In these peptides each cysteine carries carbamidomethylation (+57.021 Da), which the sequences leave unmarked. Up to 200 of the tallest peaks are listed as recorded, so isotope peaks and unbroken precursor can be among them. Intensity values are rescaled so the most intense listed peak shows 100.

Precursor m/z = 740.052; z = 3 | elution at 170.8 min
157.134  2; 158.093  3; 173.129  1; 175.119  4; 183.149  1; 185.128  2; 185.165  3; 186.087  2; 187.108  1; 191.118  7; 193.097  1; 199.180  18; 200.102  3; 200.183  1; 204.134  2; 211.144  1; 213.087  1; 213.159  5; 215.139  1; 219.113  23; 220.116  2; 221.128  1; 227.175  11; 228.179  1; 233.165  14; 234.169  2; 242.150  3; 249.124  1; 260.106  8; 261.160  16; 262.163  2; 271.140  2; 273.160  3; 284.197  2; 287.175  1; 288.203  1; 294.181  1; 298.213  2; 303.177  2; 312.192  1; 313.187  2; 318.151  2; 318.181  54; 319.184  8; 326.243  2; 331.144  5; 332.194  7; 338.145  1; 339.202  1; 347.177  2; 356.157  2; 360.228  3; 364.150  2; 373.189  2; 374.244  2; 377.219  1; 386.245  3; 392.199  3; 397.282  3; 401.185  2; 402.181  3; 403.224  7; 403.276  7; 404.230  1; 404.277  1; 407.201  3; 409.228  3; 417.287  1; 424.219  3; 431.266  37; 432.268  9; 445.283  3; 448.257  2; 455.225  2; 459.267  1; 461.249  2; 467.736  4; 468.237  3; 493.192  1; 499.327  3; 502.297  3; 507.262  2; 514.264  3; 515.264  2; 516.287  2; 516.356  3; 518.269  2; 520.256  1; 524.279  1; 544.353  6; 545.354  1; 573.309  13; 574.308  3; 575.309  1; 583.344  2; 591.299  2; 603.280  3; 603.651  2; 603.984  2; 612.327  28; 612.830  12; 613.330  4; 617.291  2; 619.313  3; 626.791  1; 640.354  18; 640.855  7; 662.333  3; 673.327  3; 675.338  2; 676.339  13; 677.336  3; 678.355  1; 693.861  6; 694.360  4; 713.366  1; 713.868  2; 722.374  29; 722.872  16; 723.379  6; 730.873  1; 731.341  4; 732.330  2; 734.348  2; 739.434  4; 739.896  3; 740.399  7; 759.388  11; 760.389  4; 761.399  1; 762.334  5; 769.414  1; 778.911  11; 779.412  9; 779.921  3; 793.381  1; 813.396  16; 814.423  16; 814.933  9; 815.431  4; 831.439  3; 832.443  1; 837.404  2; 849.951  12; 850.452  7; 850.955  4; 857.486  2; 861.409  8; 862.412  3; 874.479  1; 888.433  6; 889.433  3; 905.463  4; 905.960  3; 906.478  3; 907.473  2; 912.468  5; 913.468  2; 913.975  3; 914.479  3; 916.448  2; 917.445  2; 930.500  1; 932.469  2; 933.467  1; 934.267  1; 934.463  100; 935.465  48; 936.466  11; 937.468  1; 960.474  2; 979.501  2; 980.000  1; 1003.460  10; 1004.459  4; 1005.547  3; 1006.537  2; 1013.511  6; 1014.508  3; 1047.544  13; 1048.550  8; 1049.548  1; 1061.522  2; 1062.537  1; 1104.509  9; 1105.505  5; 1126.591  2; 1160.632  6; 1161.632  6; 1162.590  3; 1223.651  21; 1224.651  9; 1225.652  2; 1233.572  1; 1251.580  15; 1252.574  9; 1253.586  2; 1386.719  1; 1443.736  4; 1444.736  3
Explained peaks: 175.119 is y1 +R, 461.249 is y4 +GQT, 518.269 is y5 +G, 619.313 is y6 +T, 676.339 is y7 +G, 813.396 is y8 +H, 407.201 is y8 2+, 912.468 is y9 +V, 1013.511 is y10 +T, 507.262 is y10 2+, 1126.591 is y11 +L, 1223.651 is y12 +P, 612.327 is y12 2+, 1386.719 is y13 +Y, 693.861 is y13 2+, 1443.736 is y14 +G, 722.374 is y14 2+, 778.911 is y15 2+ +I, 814.423 is y16 2+ +A, 849.951 is y17 2+ +A, 979.501 is y19 2+ +MQ, 261.160 is b2 +FL, 392.199 is b3 +M, 520.256 is b4 +Q, 591.299 is b5 +A, 662.333 is b6 +A, 158.093 is y1-NH3, 713.366 is y14-H2O 2+, 905.463 is y18-NH3 2+, 233.165 is a2, 242.150 is internal AIG, 271.140 is internal QAA, 294.181 is internal PLT-H2O, 312.192 is internal PLT, 313.187 is internal AAIG, 331.144 is internal MQA, 373.189 is internal LMQ, 402.181 is internal MQAA, 234.169 is a2 M+1, 262.163 is b2 M+1, 612.830 is y12 2+ M+1, 613.330 is y12 2+ M+2, 677.336 is y7 M+1, 694.360 is y13 2+ M+1, 722.872 is y14 2+ M+1, 723.379 is y14 2+ M+2, 779.412 is y15 2+ M+1, 850.452 is y17 2+ M+1, 850.955 is y17 2+ M+2, 905.960 is y18-NH3 2+ M+1, 913.468 is y9 M+1, 980.000 is y19 2+ M+1, 1014.508 is y10 M+1, 1224.651 is y12 M+1, 1225.652 is y12 M+2, 1444.736 is y14 M+1
Best candidate: FLMQAAIGYPLTVHGTGGQTR [0.99]
Theoretical neutral mass: 2217.1365 Da
Explained intensity: 31%
Bonds covered: 17 of 20
Measured neutral mass: 2217.134 Da
Likely also present: AFVLIPDGYVAQGK (2+), giving 204.134 is y2, 219.113 is b2, 318.181 is b3, 332.194 is y3, 431.266 is b4, 502.297 is y5, 544.353 is b5, 934.463 is y9, 1047.544 is y10, 1160.632 is y11

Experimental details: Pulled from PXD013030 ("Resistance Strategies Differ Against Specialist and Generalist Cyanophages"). Sample conditions: organism: Synechococcus; treatment: cyanophage infection. For digestion, trypsin was used. Tandem mass spectra were obtained on Q Exactive by means of HCD fragmentation.